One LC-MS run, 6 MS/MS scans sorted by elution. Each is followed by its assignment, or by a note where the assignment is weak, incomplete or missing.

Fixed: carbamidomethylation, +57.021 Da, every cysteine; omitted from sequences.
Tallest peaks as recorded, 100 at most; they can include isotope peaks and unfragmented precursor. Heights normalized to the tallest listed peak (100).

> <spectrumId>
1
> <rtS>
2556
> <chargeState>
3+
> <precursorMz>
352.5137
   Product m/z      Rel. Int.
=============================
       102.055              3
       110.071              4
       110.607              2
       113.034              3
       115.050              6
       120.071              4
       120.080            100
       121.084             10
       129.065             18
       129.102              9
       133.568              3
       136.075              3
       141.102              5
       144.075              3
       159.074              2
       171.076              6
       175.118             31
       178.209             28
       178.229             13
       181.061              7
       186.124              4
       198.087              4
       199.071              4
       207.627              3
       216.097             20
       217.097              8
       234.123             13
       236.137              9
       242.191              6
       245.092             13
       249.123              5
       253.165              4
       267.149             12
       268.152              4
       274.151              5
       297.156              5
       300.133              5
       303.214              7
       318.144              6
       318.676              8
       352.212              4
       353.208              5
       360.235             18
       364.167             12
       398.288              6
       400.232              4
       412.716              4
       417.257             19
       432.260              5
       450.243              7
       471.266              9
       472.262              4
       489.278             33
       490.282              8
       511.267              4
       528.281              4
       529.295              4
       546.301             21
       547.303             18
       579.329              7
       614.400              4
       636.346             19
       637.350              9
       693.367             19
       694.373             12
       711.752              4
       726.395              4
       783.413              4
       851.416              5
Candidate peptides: {"TNFFEK[+114.0429]R": "firm, 99%"}
Ions assigned: 175.118 y1, 417.257 y2, 546.301 y3, 693.367 y4, 216.097 b2, 400.232 y2-17, 198.087 b2-18, 199.071 b2-17, 102.055 E immonium, 120.080 F immonium, 121.084 F immonium isotope, 694.373 y4 isotope

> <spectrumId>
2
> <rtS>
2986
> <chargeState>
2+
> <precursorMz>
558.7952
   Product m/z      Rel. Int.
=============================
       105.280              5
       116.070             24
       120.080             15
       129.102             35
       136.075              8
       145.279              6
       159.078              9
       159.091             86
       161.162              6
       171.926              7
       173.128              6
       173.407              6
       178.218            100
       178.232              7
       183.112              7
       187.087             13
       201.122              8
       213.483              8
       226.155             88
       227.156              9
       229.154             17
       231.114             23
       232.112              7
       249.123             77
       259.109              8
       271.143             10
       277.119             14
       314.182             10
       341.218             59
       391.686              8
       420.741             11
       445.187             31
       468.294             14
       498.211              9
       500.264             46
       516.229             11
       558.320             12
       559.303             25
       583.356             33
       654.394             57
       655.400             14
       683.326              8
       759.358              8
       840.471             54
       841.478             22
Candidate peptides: {"EFWAK[+114.0429]PKP": "firm, 98%"}
Ions assigned: 116.070 y1, 341.218 y3, 583.356 y4, 654.394 y5, 840.471 y6, 420.741 y6^2, 277.119 b2, 226.155 y2-18, 259.109 b2-18, 445.187 b3-18, 516.229 b4-18, 249.123 a2, 314.182 int AK[+114.0429], 468.294 int K[+114.0429]PK, 500.264 int WAK[+114.0429], 120.080 F immonium, 159.091 W immonium, 227.156 y2-18 isotope, 655.400 y5 isotope, 841.478 y6 isotope

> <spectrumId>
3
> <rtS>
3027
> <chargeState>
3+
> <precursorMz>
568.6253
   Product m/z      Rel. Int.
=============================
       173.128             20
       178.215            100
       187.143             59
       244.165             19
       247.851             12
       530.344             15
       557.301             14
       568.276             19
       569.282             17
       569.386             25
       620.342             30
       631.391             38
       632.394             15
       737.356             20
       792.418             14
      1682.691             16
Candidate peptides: {"K[+114.0429]LNSPEETAFQTPK": "good, 90%"}
Ions assigned: 244.165 y2, 620.342 y5, 792.418 y7, 557.301 b4

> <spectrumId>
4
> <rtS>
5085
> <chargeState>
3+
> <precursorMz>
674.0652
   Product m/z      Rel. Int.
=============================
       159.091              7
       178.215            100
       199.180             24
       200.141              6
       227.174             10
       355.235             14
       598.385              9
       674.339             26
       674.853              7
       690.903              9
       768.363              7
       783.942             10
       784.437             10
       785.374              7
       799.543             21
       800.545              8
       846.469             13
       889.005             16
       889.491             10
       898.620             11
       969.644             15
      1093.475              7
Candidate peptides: {"LLQVGEEGPQAVAK[+114.0429]LLIK": "good, 85%", "something else": "speculative, 15%"}
Ions assigned: 799.543 y6, 898.620 y7, 969.644 y8, 690.903 y12^2, 783.942 y14^2, 227.174 b2, 355.235 b3, 889.005 y16-17^2, 199.180 a2, 784.437 y14^2 isotope, 800.545 y6 isotope

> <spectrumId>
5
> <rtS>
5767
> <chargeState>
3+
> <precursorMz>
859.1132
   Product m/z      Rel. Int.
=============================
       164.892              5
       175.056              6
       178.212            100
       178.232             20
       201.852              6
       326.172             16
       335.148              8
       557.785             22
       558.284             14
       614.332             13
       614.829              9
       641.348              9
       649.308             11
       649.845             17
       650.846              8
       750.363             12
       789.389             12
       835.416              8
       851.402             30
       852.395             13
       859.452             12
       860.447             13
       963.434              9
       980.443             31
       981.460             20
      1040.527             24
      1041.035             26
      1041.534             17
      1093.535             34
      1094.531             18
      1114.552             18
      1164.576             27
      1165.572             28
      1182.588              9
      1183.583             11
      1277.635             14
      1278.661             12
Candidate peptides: {"MK[+114.0429]TLSNPLDLALALETTNSLCR": "firm, 99%"}
Ions assigned: 335.148 y2, 649.308 y5, 750.363 y6, 851.402 y7, 980.443 y8, 1093.535 y9, 1164.576 y10, 1277.635 y11, 789.389 b6, 1114.552 b9, 557.785 b9^2, 614.332 b10^2, 649.845 b11^2, 963.434 y8-17, 326.172 int PLD, 558.284 b9^2 isotope, 614.829 b10^2 isotope, 1094.531 y9 isotope, 1165.572 y10 isotope

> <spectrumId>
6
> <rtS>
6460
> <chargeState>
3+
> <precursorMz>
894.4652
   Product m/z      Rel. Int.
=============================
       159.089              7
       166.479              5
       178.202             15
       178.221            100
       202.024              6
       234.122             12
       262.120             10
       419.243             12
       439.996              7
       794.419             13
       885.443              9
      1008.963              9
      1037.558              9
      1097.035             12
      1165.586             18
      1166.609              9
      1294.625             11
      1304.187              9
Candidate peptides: {"NFIEK[+114.0429]VEALTKEELEFEVPFR": "tentative, 45%", "NFIEKVEALTK[+114.0429]EELEFEVPFR": "tentative, 45%"}
Same sequence; the site is what is uncertain.
Ions assigned under the best match: 419.243 y3, 794.419 y6, 1165.586 y9, 1294.625 y10, 262.120 b2, 234.122 a2

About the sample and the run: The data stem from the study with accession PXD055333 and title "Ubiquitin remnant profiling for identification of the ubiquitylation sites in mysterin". Sample: Homo sapiens. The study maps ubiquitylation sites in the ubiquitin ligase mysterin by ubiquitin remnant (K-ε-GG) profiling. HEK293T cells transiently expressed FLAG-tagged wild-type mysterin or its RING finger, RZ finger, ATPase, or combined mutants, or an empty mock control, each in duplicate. The sample: strain: HEK293T; material: cells; genotype: mysterin RING finger mutant (H4014N) overexpression; extract: K-ε-GG ubiquitin remnant peptide enrichment. enzyme=trypsin. Setup: Orbitrap Fusion Lumos, HCD.